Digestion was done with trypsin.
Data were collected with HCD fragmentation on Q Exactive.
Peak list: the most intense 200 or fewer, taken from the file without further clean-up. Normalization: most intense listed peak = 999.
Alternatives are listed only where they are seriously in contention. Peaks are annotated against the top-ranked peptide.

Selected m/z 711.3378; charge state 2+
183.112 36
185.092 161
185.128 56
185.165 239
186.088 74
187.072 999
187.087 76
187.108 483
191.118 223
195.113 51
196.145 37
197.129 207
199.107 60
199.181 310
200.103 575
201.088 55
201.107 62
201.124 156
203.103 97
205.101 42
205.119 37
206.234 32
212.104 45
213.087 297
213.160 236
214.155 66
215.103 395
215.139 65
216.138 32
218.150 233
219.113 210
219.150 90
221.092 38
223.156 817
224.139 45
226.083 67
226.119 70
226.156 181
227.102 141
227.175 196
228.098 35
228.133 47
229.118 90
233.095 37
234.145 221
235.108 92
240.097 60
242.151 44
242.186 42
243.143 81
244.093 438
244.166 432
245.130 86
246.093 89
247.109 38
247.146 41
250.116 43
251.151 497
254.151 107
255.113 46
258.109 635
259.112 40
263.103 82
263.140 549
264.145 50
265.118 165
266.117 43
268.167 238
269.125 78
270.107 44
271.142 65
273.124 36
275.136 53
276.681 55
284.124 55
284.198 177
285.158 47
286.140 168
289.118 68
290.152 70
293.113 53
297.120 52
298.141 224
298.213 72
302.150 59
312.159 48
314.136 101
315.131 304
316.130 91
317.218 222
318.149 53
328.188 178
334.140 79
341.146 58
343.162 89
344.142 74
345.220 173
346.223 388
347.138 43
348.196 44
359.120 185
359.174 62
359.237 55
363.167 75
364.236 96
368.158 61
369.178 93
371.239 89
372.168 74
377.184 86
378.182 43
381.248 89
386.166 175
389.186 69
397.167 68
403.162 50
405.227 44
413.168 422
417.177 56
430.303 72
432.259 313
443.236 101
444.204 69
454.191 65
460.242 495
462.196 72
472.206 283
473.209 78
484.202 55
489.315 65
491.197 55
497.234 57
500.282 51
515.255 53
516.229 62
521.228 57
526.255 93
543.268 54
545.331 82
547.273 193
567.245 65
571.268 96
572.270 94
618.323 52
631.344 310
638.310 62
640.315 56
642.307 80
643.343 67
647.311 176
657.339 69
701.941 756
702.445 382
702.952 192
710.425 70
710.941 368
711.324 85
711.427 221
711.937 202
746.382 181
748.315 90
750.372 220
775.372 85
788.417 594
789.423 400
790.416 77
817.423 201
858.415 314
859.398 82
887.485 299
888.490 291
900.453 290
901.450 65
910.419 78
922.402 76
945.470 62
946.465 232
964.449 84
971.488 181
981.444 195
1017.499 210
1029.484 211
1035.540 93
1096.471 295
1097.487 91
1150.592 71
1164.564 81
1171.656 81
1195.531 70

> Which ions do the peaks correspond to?
244.17 → y2 +PK
631.34 → y6
817.42 → y7 +W
946.47 → y8 +E
1017.50 → y9 +A
1164.56 → y10 +F
187.07 → b2 +DA
258.11 → b3 +A
226.16 → y2-H2O
328.19 → y3-NH3
240.10 → b3-H2O
259.11 → b3 isotope

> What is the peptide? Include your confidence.
DAAFAEWGQTTPK
How sure: secure, 99%

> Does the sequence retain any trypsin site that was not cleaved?
No.

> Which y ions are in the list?
y2, y6, y7, y8, y9 and y10.

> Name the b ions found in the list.
b2 and b3.